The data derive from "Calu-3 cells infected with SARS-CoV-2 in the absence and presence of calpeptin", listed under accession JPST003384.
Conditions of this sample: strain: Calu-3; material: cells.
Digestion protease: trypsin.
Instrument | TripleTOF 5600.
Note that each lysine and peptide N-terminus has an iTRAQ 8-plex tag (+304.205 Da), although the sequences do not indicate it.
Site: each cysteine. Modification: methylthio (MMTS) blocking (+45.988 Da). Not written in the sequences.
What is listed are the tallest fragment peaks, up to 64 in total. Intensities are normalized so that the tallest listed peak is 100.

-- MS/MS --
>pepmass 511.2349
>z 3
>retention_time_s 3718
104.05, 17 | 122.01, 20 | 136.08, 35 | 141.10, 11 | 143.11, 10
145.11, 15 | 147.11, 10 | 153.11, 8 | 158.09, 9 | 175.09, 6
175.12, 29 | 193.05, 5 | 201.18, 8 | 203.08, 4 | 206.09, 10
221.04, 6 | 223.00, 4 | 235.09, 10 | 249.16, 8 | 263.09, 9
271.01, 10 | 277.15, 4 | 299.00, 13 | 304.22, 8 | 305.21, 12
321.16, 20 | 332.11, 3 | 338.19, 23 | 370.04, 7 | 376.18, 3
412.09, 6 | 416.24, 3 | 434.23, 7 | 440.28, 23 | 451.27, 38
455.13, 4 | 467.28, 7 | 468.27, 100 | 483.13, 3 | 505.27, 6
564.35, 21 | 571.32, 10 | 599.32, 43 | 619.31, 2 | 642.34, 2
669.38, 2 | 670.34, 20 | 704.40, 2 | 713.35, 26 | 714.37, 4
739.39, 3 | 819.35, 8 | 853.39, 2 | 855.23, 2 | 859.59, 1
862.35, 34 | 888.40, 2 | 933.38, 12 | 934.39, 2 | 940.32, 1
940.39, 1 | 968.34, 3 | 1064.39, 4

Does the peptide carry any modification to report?
None.

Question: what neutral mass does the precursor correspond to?
Evaluating 3 × (m/z − 1.00728) gives 1530.683 Da.

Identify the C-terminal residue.
Arginine [R].

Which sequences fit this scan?
YMACCLLYR (99%)

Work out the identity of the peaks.
175.12 = y1, 338.19 = y2, 451.27 = y3, 564.35 = y4, 713.35 = y5, 862.35 = y6, 933.38 = y7, 468.27 = b1, 599.32 = b2, 670.34 = b3, 819.35 = b4, 968.34 = b5, 158.09 = y1-NH3, 321.16 = y2-NH3, 434.23 = y3-NH3, 440.28 = a1, 571.32 = a2, 235.09 = int CL-CO, 249.16 = int LY-CO, 263.09 = int CL, 271.01 = int CC-CO, 277.15 = int LY, 299.00 = int CC, 370.04 = int ACC, 412.09 = int CCL, 104.05 = imm. M, 136.08 = imm. Y, 305.21 = whole tag

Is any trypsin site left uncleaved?
Missed cleavages: none.

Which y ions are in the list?
y1, y2, y3, y4, y5, y6 and y7.

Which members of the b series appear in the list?
b1, b2, b3, b4 and b5.